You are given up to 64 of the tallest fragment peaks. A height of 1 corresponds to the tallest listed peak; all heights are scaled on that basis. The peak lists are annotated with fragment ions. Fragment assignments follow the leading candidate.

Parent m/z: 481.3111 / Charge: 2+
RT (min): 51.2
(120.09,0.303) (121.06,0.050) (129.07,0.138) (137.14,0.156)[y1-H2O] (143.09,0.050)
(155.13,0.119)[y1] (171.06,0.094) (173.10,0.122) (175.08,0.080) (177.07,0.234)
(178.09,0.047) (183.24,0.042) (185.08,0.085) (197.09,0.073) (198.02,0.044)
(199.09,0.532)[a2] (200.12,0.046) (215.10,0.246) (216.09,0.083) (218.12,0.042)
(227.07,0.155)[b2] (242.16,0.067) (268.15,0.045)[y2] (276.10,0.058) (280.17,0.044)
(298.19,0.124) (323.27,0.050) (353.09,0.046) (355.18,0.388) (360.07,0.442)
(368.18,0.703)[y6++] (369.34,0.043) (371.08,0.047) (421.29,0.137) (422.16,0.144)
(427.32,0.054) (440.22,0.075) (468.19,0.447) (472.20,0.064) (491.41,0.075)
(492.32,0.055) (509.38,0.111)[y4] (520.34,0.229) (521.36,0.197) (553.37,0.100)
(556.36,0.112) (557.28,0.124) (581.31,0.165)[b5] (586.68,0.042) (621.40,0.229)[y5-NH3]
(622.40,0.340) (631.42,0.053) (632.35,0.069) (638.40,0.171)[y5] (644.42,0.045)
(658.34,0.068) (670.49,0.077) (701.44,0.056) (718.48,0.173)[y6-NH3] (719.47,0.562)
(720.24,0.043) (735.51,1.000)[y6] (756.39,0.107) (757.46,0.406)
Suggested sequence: LLPEQLIK[+8.0142]
P(correct): 98%
PTMs: a heavy SILAC label on K8
Elemental formula: C39[13C]6H80N8[15N]2O12
Precursor mass error: -2.4 ppm
Share of listed intensity explained: 34%
Bond coverage: 6 of 7
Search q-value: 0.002
Precursor neutral mass: 960.608 Da

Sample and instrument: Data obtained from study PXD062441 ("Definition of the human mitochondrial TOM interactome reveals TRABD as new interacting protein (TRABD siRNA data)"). This one is from Homo sapiens. The digestion used trypsin. Setup: Orbitrap Ascend, HCD. Fragment masses are of low resolution, good to about 0.5 m/z.